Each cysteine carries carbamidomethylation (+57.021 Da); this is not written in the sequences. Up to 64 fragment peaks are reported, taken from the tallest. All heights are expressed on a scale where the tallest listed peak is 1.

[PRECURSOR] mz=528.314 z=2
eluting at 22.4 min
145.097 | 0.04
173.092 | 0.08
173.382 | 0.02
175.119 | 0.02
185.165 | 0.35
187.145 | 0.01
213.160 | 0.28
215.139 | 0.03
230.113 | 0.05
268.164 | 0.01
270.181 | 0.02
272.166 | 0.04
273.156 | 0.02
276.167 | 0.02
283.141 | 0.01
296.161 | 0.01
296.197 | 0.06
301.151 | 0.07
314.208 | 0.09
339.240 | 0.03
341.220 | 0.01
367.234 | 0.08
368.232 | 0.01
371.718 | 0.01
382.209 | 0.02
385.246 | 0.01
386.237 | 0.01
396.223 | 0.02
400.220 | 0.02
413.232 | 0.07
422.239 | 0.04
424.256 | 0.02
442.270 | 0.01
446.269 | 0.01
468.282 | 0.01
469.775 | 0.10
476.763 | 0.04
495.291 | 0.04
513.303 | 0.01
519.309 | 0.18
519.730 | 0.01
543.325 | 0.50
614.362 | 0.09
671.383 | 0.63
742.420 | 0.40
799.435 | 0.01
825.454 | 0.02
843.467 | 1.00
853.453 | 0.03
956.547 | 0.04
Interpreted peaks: y1 +R (175.119) | y2 +T (276.167) | y4 +AV (446.269) | y5 +P (543.325) | y5^2+ (272.166) | y6 +A (614.362) | y7 +G (671.383) | y8 +A (742.420) | y8^2+ (371.718) | y9 +T (843.467) | y9^2+ (422.239) | y10 +L (956.547) | b2 +VL (213.160) | b3 +T (314.208) | b4 +A (385.246) | b5 +G (442.270) | b6 +A (513.303) | y9-H2O (825.454) | y9-H2O^2+ (413.232) | y10-H2O^2+ (469.775) | b3-H2O (296.197) | b4-H2O (367.234) | b5-H2O (424.256) | b6-H2O (495.291) | a2 (185.165) | p-H2O^2+ (519.309) | int TA-CO (145.097) | int TA (173.092) | int LT-CO (187.145) | int LT (215.139) | int TAG (230.113) | int PAV (268.164) | int TAGA (301.151)
Best hit: VLTAGAPAVTR (0.99)
Chemical formula: C46H82N14O14 | Monoisotopic mass: 1054.6135 Da | Share of listed intensity explained: 94% | Bonds covered: 9 of 10 | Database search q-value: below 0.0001 | Source protein: N-acetylglucosaminyl-diphospho-decaprenol L-rhamnosyltransferase (wbbL1, A0A0D8FXU0) | Species: Ferrimicrobium acidiphilum | Measured neutral mass: 1054.613 Da | Specificity: one end was not made by the enzyme | Order not fixed by the main ion series: A8-V9

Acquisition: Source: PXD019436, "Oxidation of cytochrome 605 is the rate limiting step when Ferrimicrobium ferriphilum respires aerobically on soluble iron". The origin of the sample is Ferrimicrobium acidiphilum DSM 19497. Conditions of this sample: strain: DSM 19497; material: cells. The protease here was trypsin. Fragmentation by HCD; spectra measured on Orbitrap Fusion.